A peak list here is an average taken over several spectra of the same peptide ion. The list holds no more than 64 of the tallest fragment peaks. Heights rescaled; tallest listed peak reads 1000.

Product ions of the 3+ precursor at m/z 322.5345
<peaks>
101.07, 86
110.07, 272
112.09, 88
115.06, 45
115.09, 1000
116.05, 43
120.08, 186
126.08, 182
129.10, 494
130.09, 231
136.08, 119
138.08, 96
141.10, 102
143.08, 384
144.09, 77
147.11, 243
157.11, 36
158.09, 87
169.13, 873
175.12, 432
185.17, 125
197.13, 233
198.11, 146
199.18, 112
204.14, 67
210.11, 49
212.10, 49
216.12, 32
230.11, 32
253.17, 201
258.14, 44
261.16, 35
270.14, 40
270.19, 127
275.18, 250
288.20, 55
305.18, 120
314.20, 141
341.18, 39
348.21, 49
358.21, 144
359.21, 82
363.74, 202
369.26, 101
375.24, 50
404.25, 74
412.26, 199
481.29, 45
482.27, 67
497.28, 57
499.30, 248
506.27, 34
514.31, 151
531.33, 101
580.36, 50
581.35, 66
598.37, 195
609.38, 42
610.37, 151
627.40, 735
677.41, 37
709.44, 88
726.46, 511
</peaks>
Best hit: AAPVIRPNK (secure)
Chemical formula: C43H76N14O11
Bond coverage: 7 of 8
Protein: Transcription antitermination protein NusB (nusB, P0A780)
Taxon: Escherichia coli
Matched peaks: 112.09 is imm(R-NH3), 115.09 is a2, 129.10 is y1-H2O, 130.09 is y1-NH3, 143.08 is b2, 144.09 is b2 13C, 147.11 is y1, 169.13 is int PV-CO, 197.13 is int PV, 212.10 is int PN, 261.16 is y2, 270.19 is int IR, 275.18 is y7+++, 314.20 is y5++, 341.18 is y3-NH3, 358.21 is y3, 363.74 is y6++, 369.26 is int VIR, 412.26 is y7++, 481.29 is int IRPN, 497.28 is y4-NH3, 514.31 is y4, 610.37 is y5-NH3, 627.40 is y5, 677.41 is int PVIRPN, 709.44 is y6-NH3, 726.46 is y6

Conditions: Species sampled: Escherichia coli. MS/MS fragmentation: HCD.